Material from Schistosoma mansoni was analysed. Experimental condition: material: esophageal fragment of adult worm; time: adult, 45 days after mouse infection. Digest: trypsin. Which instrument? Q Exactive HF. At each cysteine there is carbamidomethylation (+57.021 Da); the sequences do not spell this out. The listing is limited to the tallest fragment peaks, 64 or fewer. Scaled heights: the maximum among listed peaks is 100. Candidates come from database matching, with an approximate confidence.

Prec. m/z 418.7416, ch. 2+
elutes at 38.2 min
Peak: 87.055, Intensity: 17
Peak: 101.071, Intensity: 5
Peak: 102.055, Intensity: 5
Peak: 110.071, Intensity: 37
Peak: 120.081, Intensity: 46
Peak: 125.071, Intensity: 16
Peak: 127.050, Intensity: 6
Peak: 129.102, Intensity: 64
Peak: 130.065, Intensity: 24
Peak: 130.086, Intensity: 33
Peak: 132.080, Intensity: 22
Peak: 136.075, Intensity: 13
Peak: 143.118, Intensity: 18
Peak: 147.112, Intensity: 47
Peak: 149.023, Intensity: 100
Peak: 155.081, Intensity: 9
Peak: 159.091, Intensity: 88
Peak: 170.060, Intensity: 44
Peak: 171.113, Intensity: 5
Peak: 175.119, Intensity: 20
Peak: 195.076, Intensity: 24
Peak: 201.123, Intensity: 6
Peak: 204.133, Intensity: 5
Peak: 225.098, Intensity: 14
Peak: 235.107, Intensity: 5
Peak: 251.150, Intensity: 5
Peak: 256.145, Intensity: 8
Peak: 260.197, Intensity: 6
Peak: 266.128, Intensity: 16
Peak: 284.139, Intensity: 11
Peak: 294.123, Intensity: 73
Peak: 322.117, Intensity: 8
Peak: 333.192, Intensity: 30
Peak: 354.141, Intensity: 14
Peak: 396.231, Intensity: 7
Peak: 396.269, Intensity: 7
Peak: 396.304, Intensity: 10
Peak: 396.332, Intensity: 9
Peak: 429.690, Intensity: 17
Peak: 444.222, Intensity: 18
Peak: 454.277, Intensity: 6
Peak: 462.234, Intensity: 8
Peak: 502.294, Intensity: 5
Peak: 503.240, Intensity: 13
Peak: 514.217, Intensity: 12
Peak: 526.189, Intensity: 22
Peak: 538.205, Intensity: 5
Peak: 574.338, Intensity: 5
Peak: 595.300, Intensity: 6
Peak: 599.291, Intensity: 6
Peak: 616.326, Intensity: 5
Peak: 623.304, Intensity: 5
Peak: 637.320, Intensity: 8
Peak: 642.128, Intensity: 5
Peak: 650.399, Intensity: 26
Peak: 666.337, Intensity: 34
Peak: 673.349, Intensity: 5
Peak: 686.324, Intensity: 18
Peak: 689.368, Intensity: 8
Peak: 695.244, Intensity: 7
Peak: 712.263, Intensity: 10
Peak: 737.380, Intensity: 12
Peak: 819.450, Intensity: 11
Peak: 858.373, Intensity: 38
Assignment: WPVHLGK (near certain)
PTMs: none | Chemical formula: C41H61N11O8 | Backbone bonds with an ion: 5 of 6 | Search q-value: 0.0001 | From protein: DUF3421 domain-containing protein (G4V6M3) | Location: 50-56 | Species: Schistosoma mansoni | Measured neutral mass: 835.469 Da
Assigned peaks:
Peak: 87.055, Intensity: 17 <n/a>
Peak: 101.071, Intensity: 5 <n/a>
Peak: 102.055, Intensity: 5 <n/a>
Peak: 110.071, Intensity: 37 <imm H>
Peak: 120.081, Intensity: 46 <n/a>
Peak: 125.071, Intensity: 16 <n/a>
Peak: 127.050, Intensity: 6 <n/a>
Peak: 129.102, Intensity: 64 <y1-H2O>
Peak: 130.065, Intensity: 24 <n/a>
Peak: 130.086, Intensity: 33 <y1-NH3>
Peak: 132.080, Intensity: 22 <n/a>
Peak: 136.075, Intensity: 13 <n/a>
Peak: 143.118, Intensity: 18 <n/a>
Peak: 147.112, Intensity: 47 <y1>
Peak: 149.023, Intensity: 100 <n/a>
Peak: 155.081, Intensity: 9 <n/a>
Peak: 159.091, Intensity: 88 <imm W>
Peak: 170.060, Intensity: 44 <n/a>
Peak: 171.113, Intensity: 5 <n/a>
Peak: 175.119, Intensity: 20 <n/a>
Peak: 195.076, Intensity: 24 <n/a>
Peak: 201.123, Intensity: 6 <n/a>
Peak: 204.133, Intensity: 5 <y2>
Peak: 225.098, Intensity: 14 <n/a>
Peak: 235.107, Intensity: 5 <n/a>
Peak: 251.150, Intensity: 5 <n/a>
Peak: 256.145, Intensity: 8 <a2>
Peak: 260.197, Intensity: 6 <n/a>
Peak: 266.128, Intensity: 16 <b2-H2O>
Peak: 284.139, Intensity: 11 <b2>
Peak: 294.123, Intensity: 73 <n/a>
Peak: 322.117, Intensity: 8 <n/a>
Peak: 333.192, Intensity: 30 <n/a>
Peak: 354.141, Intensity: 14 <n/a>
Peak: 396.231, Intensity: 7 <n/a>
Peak: 396.269, Intensity: 7 <n/a>
Peak: 396.304, Intensity: 10 <n/a>
Peak: 396.332, Intensity: 9 <n/a>
Peak: 429.690, Intensity: 17 <n/a>
Peak: 444.222, Intensity: 18 <n/a>
Peak: 454.277, Intensity: 6 <y4>
Peak: 462.234, Intensity: 8 <n/a>
Peak: 502.294, Intensity: 5 <n/a>
Peak: 503.240, Intensity: 13 <n/a>
Peak: 514.217, Intensity: 12 <n/a>
Peak: 526.189, Intensity: 22 <n/a>
Peak: 538.205, Intensity: 5 <n/a>
Peak: 574.338, Intensity: 5 <n/a>
Peak: 595.300, Intensity: 6 <n/a>
Peak: 599.291, Intensity: 6 <n/a>
Peak: 616.326, Intensity: 5 <n/a>
Peak: 623.304, Intensity: 5 <n/a>
Peak: 637.320, Intensity: 8 <n/a>
Peak: 642.128, Intensity: 5 <n/a>
Peak: 650.399, Intensity: 26 <y6>
Peak: 666.337, Intensity: 34 <n/a>
Peak: 673.349, Intensity: 5 <n/a>
Peak: 686.324, Intensity: 18 <n/a>
Peak: 689.368, Intensity: 8 <n/a>
Peak: 695.244, Intensity: 7 <n/a>
Peak: 712.263, Intensity: 10 <n/a>
Peak: 737.380, Intensity: 12 <n/a>
Peak: 819.450, Intensity: 11 <n/a>
Peak: 858.373, Intensity: 38 <n/a>
Probable second peptide in the scan: NPWGDSHEWK (3+, m/z 419.19): 333.192 (y2); 462.234 (y3); 599.291 (y4); 686.324 (y5); 858.373 (y7)